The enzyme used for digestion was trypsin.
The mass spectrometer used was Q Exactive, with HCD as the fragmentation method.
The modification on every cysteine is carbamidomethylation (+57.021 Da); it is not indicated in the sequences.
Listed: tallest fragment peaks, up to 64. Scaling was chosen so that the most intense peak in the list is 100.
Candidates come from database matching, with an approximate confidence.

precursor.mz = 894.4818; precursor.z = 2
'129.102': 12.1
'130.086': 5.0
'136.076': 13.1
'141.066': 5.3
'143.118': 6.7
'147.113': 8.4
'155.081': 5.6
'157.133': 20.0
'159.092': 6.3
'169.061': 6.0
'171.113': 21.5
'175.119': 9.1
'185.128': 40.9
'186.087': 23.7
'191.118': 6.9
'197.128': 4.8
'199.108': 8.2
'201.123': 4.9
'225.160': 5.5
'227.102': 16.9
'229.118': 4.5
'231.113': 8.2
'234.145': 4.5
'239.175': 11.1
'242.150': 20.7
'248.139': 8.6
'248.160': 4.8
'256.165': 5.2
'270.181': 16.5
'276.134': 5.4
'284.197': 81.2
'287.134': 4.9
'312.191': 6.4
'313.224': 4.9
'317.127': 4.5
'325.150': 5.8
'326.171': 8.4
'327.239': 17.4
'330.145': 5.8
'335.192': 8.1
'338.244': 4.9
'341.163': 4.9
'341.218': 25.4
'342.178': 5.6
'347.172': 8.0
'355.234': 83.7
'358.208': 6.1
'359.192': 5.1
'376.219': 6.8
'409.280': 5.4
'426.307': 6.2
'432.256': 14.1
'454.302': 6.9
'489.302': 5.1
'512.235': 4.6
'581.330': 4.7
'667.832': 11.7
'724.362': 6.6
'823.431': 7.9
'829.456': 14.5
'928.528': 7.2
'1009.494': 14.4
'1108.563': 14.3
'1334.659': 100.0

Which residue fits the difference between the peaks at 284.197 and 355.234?
Gap 71.037: alanine (A), residue mass 71.037.

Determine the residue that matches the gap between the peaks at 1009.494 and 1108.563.
They sit 99.069 apart, and that matches valine (V) (residue mass 99.068).

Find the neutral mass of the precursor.
1786.949 Da, i.e. (m/z − 1.00728) × 2.

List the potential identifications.
AIVAVPEVGEVYEGTVR
Match confidence: secure, 99%

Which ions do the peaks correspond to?
- imm. Y, 136.076
- int. VA-CO, 143.118
- a2, 157.133
- int. VA, 171.113
- y1, 175.119
- b2, 185.128
- int. VP, 197.128
- int. PE-CO, 199.108
- int. TV, 201.123
- int. PE, 227.102
- int. EV, 229.118
- int. VAV, 270.181
- b3, 284.197
- int. VPE, 326.171
- a4, 327.239
- b4, 355.234
- y3-NH3, 358.208
- a5, 426.307
- y4, 432.256
- b5, 454.302
- int. PEVGE, 512.235
- y12++, 667.832
- y6, 724.362
- y7, 823.431
- y9, 1009.494
- y10, 1108.563
- y12, 1334.659